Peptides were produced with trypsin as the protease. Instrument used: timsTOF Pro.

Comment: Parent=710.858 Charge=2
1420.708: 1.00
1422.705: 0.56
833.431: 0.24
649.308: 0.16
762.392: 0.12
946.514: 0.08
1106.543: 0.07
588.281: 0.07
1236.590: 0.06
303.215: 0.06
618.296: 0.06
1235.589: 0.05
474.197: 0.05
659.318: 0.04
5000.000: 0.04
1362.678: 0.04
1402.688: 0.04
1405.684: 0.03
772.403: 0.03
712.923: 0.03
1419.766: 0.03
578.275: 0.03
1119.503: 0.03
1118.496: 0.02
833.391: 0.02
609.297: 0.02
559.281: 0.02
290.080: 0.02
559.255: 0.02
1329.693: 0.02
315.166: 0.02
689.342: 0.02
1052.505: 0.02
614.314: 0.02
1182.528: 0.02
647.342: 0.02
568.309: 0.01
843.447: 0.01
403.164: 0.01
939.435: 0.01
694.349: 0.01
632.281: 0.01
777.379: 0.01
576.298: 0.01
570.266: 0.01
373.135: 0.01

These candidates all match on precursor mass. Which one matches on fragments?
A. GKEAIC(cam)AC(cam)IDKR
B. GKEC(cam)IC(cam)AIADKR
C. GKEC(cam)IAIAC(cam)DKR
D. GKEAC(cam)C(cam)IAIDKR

C
b and y ions matched: 8 for A, 9 for B, 15 for C and 6 for D.

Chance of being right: 99%
Fragment ions:
303.215  y2
315.166  b3
403.164  internal EC(cam)I
570.266  b5-H2O
578.275  y4
588.281  b5
609.297  y10-H2O 2+
618.296  y10 2+
632.281  y5-NH3
649.308  y5
659.318  b6
762.392  y6
772.403  b7
833.431  y7
843.447  b8
946.514  y8
1106.543  y9
1118.496  b10
1119.503  b10 M+1
1235.589  y10
1236.590  y10 M+1
1420.708  precursor